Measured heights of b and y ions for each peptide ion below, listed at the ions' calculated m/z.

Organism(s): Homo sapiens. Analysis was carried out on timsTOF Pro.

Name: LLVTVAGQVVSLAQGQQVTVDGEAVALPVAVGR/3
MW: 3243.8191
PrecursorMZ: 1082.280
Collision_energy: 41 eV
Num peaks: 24
326.244 434 b3
331.209 457 y3
526.360 217 b5
597.397 542 b6
598.367 525 y6
711.451 993 y7
782.477 480 b8
782.488 999 y8
840.968 342 y17^2+
881.545 371 b9
881.557 651 y9
952.594 674 y10
980.614 365 b10
997.537 525 y20^2+
1033.055 519 y21^2+
1067.646 485 b11
1133.114 988 y23^2+
1138.658 462 y12
1180.730 491 b12
1251.767 257 b13
1253.685 548 y13
1352.753 274 y14
1379.826 303 b14
1453.801 525 y15

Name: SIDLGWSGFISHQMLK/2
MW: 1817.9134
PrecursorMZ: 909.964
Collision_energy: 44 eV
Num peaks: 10
316.150 184 b3
429.234 609 b4
519.296 350 y4
672.335 643 b6
743.387 999 y6
856.471 442 y7
1003.539 798 y8
1060.561 190 y9
1147.593 735 y10
1333.672 230 y11

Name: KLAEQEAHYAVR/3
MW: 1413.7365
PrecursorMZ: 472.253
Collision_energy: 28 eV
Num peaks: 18
274.187 599 y2
323.177 412 y5^2+
345.224 418 y3
423.217 713 y7^2+
487.246 199 y8^2+
508.288 999 y4
551.767 205 y9^2+
571.285 874 b10^2+
587.286 359 y10^2+
643.828 251 y11^2+
645.347 269 y5
716.384 730 y6
770.404 199 b7
845.426 678 y7
907.463 216 b8
973.485 231 y8
1102.528 470 y9
1173.565 126 y10

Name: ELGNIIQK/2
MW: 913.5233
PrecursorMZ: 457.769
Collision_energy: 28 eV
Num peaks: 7
275.171 270 y2
388.255 403 y3
501.340 254 y4
527.282 291 b5
615.382 345 y5
672.404 999 y6
785.488 221 y7